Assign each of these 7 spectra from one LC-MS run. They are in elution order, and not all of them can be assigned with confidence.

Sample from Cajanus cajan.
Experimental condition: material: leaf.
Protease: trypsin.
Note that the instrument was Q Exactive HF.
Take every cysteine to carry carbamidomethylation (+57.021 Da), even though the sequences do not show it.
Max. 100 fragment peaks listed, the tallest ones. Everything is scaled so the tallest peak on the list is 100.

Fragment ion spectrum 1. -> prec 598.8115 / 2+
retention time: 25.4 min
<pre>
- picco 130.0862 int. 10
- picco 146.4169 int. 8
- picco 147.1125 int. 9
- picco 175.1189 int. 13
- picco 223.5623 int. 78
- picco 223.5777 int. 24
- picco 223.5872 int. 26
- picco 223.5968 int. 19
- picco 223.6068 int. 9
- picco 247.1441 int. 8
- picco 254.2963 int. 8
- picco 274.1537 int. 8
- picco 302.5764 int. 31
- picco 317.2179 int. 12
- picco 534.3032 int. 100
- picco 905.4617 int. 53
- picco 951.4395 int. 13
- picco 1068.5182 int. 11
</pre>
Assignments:
147.1125	y(1)
317.2179	y(3)
905.4617	y(9)
1068.5182	y(10)
951.4395	b(9)
130.0862	y(1)-NH3
274.1537	b(2)-H2O
Match: KYSEATAEAVK
Certainty: 95%
Species: Cajanus cajan; Observed mass: 1195.608 Da

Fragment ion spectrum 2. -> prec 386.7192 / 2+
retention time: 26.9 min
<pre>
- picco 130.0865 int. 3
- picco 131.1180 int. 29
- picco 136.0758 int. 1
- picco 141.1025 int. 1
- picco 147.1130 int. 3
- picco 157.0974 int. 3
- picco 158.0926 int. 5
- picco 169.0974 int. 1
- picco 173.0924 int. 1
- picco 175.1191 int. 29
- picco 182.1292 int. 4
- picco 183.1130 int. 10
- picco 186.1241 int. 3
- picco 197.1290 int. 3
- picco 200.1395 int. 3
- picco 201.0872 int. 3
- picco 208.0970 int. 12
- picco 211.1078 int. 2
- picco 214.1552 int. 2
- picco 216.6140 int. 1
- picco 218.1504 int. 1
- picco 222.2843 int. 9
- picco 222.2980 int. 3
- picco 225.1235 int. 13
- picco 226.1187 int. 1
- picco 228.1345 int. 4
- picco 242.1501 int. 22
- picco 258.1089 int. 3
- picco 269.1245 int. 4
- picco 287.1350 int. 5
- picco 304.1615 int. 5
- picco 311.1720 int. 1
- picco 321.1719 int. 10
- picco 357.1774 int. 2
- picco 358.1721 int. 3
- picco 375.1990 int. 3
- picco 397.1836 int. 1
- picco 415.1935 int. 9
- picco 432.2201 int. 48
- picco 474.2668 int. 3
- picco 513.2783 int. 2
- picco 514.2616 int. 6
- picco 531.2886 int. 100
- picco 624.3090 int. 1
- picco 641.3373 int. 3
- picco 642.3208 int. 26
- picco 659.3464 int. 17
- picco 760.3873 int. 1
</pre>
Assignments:
175.1191	y(1)
304.1615	y(2)
375.1990	y(3)
432.2201	y(4)
216.6140	y(4) 2+
531.2886	y(5)
659.3464	y(6)
242.1501	b(2)
158.0926	y(1)-NH3
287.1350	y(2)-NH3
358.1721	y(3)-NH3
415.1935	y(4)-NH3
513.2783	y(5)-H2O
514.2616	y(5)-NH3
641.3373	y(6)-H2O
642.3208	y(6)-NH3
321.1719	y(6)-H2O 2+
225.1235	b(2)-NH3
214.1552	a(2)
157.0974	internal VG
173.0924	internal AE-CO
200.1395	internal QV-CO
201.0872	internal AE
228.1345	internal QV
258.1089	internal GAE
357.1774	internal VGAE
Match: LQVGAER
Certainty: 98%
Observed mass: 771.424 Da

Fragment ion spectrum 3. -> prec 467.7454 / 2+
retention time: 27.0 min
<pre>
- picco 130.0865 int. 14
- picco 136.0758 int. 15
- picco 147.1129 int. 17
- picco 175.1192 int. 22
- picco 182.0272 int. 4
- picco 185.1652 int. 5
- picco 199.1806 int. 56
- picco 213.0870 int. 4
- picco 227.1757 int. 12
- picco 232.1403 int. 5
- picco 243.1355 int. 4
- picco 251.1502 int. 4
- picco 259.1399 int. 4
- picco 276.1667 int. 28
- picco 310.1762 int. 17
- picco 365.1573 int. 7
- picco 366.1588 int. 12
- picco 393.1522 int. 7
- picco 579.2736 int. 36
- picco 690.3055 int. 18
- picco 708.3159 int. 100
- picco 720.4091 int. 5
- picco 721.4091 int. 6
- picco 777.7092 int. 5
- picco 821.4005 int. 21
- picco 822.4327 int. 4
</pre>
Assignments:
175.1192	y(1)
276.1667	y(2)
579.2736	y(5)
708.3159	y(6)
821.4005	y(7)
227.1757	b(2)
259.1399	y(2)-NH3
690.3055	y(6)-H2O
199.1806	a(2)
243.1355	internal LE
Match: LLESSETR
Certainty: 90%
Species: Cajanus cajan; Observed mass: 933.476 Da

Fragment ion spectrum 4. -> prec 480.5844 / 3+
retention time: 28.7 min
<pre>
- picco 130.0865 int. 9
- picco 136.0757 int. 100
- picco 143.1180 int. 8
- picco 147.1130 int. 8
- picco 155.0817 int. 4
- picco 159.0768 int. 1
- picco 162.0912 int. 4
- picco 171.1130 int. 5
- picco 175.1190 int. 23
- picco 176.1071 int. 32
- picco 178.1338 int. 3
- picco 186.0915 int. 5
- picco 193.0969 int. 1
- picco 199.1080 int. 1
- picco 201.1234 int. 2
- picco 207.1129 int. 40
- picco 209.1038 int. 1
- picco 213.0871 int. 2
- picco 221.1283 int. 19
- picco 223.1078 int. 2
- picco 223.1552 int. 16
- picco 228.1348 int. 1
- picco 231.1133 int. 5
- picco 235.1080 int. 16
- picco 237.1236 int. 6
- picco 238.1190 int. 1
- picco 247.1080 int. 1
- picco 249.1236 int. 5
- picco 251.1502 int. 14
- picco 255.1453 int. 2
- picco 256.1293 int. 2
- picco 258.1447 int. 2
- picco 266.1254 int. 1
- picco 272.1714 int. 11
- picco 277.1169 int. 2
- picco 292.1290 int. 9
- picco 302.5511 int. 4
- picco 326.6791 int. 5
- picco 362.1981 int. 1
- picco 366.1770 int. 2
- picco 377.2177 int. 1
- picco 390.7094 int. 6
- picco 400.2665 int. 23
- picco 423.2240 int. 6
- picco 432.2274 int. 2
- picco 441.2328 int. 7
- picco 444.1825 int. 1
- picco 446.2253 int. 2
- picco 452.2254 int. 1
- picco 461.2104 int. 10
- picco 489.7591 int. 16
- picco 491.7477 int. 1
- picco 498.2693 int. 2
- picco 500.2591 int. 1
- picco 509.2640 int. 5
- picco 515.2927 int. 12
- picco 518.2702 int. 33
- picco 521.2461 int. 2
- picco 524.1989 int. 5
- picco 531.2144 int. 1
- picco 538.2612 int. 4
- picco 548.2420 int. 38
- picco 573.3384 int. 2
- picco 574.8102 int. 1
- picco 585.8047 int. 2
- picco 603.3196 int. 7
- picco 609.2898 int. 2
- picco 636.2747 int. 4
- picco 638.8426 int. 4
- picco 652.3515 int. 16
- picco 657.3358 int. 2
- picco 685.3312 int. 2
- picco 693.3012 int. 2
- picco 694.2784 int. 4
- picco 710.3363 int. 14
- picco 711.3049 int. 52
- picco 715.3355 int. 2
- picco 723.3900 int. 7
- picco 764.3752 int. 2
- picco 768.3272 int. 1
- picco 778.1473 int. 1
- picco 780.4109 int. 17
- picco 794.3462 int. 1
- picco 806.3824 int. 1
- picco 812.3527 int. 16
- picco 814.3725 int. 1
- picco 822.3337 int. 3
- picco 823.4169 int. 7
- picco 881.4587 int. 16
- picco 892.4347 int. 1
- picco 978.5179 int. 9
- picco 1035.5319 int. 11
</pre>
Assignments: none made
Match: unknown
Observed mass: 1438.731 Da
Several fragments fit a peptide of similar m/z: HLTGEFEK [z=2] - y(1) 147.1130, b(2) 251.1502, y(3) 423.2240, b(5) 538.2612, y(5) 609.2898, b(6) 685.3312, y(6) 710.3363, b(7) 814.3725, y(7) 823.4169

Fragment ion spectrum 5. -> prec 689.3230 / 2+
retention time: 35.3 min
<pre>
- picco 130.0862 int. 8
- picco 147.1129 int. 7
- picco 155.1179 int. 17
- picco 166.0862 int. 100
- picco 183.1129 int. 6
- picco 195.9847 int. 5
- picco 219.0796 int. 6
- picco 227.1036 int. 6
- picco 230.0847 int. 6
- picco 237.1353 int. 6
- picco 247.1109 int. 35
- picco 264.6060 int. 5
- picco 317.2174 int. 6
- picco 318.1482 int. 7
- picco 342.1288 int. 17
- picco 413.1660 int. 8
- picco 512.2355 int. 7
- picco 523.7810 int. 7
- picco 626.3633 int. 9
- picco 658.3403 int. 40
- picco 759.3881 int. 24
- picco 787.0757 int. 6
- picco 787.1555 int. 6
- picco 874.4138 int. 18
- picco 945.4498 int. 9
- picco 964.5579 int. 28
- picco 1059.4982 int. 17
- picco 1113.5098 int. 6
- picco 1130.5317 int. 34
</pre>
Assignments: none made
Match: unassigned
Observed mass: 1376.631 Da

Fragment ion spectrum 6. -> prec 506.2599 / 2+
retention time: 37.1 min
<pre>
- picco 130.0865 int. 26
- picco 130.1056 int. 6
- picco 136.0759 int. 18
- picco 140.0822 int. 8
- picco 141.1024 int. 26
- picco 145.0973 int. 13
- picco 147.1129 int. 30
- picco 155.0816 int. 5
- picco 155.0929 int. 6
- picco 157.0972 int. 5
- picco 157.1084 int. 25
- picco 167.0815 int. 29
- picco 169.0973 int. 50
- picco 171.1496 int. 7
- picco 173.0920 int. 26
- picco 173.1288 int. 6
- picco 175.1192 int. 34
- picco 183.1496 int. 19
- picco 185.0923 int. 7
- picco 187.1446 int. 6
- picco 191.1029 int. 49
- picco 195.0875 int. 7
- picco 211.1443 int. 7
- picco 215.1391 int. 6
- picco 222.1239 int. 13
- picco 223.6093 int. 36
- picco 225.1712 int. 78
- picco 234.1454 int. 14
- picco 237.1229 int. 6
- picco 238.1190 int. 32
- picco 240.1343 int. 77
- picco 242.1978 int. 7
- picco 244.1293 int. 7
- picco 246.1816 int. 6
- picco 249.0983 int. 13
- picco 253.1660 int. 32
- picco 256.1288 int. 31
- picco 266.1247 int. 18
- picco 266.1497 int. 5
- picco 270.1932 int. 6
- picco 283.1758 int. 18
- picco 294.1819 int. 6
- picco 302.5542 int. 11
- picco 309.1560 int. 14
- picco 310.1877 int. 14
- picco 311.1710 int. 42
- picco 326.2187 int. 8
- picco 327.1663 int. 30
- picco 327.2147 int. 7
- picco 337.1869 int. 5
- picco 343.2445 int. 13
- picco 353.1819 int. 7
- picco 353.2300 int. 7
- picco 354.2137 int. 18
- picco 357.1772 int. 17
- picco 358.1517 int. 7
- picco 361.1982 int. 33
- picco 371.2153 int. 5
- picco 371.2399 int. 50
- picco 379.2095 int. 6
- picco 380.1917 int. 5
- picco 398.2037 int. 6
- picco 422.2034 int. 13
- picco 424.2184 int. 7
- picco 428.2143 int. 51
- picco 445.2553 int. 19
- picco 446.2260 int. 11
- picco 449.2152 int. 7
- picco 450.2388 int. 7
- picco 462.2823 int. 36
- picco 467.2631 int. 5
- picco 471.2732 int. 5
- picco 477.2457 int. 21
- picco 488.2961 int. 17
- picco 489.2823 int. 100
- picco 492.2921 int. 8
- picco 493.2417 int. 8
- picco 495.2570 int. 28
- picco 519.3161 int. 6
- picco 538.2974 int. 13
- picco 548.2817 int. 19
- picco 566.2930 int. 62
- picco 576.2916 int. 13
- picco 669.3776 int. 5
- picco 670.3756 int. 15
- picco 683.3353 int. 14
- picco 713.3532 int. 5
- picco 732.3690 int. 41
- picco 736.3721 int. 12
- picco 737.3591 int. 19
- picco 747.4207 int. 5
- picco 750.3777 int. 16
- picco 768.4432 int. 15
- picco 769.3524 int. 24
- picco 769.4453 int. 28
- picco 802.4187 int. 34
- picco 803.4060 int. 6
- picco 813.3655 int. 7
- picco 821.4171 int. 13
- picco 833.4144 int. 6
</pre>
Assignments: none made
Match: none found
Observed mass: 1010.505 Da

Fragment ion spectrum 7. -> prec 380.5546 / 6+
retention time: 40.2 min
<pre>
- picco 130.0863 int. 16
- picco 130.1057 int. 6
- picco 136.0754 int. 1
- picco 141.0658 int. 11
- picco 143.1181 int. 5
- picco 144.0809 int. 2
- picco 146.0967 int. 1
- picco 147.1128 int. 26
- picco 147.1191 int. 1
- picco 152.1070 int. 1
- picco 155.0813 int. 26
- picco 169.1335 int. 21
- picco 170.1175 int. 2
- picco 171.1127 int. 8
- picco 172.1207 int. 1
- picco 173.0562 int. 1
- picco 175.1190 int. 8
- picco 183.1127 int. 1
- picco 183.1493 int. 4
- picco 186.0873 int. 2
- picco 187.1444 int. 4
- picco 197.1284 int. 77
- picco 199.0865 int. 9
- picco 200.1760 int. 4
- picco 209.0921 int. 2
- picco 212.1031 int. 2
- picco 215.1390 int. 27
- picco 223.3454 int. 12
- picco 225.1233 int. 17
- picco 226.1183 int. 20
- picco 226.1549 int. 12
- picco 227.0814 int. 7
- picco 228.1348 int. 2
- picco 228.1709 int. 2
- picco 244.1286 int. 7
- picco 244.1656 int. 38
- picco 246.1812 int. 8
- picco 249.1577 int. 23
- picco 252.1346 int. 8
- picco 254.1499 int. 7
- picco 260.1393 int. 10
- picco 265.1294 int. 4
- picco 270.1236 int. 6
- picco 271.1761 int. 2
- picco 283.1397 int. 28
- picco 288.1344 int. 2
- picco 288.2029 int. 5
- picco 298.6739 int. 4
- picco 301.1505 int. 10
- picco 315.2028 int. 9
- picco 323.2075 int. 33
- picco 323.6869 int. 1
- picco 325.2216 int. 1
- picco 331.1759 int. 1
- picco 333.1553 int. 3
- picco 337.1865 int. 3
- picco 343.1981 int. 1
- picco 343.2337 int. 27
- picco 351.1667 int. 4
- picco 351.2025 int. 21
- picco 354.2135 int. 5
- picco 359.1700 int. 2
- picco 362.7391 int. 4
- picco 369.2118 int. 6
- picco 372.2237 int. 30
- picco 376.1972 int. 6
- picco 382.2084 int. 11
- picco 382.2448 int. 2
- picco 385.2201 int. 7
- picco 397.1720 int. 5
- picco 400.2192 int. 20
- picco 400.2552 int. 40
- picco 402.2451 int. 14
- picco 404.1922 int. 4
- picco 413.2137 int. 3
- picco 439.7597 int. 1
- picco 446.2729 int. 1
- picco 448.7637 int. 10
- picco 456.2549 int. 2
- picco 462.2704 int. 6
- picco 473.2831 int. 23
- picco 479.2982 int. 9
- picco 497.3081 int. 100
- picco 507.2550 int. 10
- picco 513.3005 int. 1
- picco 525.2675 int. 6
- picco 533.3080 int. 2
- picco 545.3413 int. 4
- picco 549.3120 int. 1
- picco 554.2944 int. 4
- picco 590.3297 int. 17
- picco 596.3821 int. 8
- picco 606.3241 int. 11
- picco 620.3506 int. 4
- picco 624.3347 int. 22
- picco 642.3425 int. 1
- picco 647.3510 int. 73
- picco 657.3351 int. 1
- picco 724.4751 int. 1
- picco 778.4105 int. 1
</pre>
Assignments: none made
Match: none found
Observed mass: 2277.284 Da
Several fragments fit a peptide of similar m/z: ELGDKVPGPVK [z=3] - y(1) 147.1128, y(2) 246.1812, y(3) 343.2337, y(4) 400.2552, y(5) 497.3081, b(6) 642.3425, y(7) 724.4751